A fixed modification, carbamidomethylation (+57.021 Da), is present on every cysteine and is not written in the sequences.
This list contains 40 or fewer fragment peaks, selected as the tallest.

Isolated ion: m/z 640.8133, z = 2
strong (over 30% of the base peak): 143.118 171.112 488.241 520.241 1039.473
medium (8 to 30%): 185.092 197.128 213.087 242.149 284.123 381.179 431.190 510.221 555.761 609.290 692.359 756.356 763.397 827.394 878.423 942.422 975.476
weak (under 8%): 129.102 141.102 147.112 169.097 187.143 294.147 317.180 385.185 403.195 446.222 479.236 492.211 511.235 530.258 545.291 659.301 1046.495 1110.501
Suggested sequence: GLAPDAFVESM(ox)K, 0.99
Molecular formula: C56H89N13O19S
Theoretical neutral mass: 1279.6118 Da
Precursor error: +0.2 ppm
Share of listed intensity explained: 95%
Backbone bonds with an ion: 10 of 11
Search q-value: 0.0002
Observed mass: 1279.612 Da
Order taken from the database: G1-L2
Fragment assignments:
- y9^2+, 520.24
- b2, 171.11
- a2, 143.12
- y9, 1039.47
- y9-CH4SO^2+, 488.24
- y8, 942.42
- internal PD, 213.09
- y9-CH4SO, 975.48
- internal APD, 284.12
- y7, 827.39
- y5, 609.29
- y6, 756.36
- y4, 510.22
- b3, 242.15
- y3, 381.18
- y8-CH4SO, 878.42
- internal PD-CO, 185.09
- y7-CH4SO, 763.40
- y10^2+, 555.76
- y6-CH4SO, 692.36
- internal PDAF, 431.19
- internal AP-CO, 141.10
- y9-H2O^2+, 511.24
- y10, 1110.50
- y1-H2O, 129.10
- y4-CH4SO, 446.22
- y5-CH4SO, 545.29
- internal PDAFV, 530.26
- y1, 147.11
- internal AP, 169.10
- internal PDAFVE, 659.30
- y4-H2O, 492.21
- y3-CH4SO, 317.18
- y2, 294.15

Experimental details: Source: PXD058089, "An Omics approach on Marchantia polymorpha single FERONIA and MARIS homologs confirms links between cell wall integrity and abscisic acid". Organism of origin: Marchantia polymorpha. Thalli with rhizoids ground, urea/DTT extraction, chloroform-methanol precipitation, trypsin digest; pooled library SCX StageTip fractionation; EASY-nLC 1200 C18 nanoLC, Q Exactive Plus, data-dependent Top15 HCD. Proteins were digested with trypsin. Mass spectrometer Q Exactive Plus, fragmentation HCD.